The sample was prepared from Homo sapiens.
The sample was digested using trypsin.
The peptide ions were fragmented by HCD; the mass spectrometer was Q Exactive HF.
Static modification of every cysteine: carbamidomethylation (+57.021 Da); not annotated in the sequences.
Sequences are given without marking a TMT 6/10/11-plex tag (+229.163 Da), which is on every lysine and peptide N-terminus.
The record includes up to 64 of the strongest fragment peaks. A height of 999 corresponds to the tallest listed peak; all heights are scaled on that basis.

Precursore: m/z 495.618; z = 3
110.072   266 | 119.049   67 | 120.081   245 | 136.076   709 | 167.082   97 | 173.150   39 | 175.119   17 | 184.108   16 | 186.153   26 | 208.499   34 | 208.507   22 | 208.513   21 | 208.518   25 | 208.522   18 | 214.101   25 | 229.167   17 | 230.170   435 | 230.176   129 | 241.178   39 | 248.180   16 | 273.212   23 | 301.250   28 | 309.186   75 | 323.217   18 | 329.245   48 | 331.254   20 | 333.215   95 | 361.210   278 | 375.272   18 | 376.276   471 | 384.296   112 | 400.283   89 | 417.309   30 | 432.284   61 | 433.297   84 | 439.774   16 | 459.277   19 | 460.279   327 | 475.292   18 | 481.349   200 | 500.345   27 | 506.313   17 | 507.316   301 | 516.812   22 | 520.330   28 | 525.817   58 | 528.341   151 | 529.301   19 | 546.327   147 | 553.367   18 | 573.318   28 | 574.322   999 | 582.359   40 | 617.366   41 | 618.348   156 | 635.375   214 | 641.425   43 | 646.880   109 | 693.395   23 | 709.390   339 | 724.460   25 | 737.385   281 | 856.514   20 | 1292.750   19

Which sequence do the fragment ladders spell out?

The 3+ precursor at m/z 495.618 corresponds to a neutral mass of 1483.832 Da.

Reading the y ions from the C-terminus, with water plus a proton (19.018) as the start:
y1 376.276: +357.258 = K(+229.16)
y2 507.316: +131.040 = M
y3 635.375: +128.059 = Q
From the last y ion to the intact peptide (MH+): 849.46 = an open gap

b ions read from the N-terminal end; the starting point is a proton (1.007):
b1 361.210: +360.203 = M with the terminal +229.16
b2 460.279: +99.069 = V
b3 574.322: +114.043 = N
b4 737.385: +163.063 = Y

Given the precursor mass, the b ion at 737.385 and the y ion at 635.375 break bonds that are 113.09 apart: L/I

Record: peptide MVNYIQMK, matched; mass 1483.830 Da, calculated. The steps do not tell L from I, so the letters chosen there are not shown by the ladders.

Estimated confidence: 0.99
Interpreted peaks:
  574.322 b3
  136.076 immonium Y
  376.276 y1
  230.170 intact tag
  709.390 a4
  460.279 b2
  507.316 y2
  737.385 b4
  361.210 b1
  635.375 y3
  618.348 y3-NH3
  546.327 a3
  333.215 a1
  432.284 a2
  617.366 y3-H2O